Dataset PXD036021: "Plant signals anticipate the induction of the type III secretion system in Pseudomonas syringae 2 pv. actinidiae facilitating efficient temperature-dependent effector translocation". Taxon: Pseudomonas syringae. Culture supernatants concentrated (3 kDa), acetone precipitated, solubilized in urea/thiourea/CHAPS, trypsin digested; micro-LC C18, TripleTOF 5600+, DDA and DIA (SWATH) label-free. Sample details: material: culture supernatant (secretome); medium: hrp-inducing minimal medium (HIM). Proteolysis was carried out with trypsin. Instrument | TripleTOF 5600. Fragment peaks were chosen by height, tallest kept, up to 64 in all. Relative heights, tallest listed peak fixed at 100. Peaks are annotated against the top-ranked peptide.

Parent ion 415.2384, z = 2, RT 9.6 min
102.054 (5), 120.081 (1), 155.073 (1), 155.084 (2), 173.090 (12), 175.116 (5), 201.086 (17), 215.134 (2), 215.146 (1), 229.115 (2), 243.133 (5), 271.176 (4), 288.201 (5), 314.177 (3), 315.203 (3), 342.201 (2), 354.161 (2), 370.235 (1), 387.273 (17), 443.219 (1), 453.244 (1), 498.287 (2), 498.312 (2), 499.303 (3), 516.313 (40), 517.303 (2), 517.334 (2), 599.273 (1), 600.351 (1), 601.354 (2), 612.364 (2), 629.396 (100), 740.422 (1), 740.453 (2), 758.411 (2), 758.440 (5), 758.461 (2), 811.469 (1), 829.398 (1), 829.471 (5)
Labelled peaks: 102.054 [Imm-E] | 173.090 [a2] | 175.116 [y1] | 201.086 [b2] | 243.133 [internal-EL] | 271.176 [y2-17] | 288.201 [y2] | 314.177 [b3] | 315.203 [y5(2+)] | 342.201 [internal-LEV] | 387.273 [y3] | 443.219 [b4] | 498.312 [y4-18] | 516.313 [y4] | 612.364 [y5-17] | 629.396 [y5] | 740.422 [y6-18] | 758.440 [y6] | 829.471 [precursor]
Likeliest peptide: AELEVIR, 90%
Molecular formula: C36H64N10O12 | Calculated monoisotopic mass: 828.4705 Da | Bonds covered: 6 of 6 | Precursor neutral mass: 828.462 Da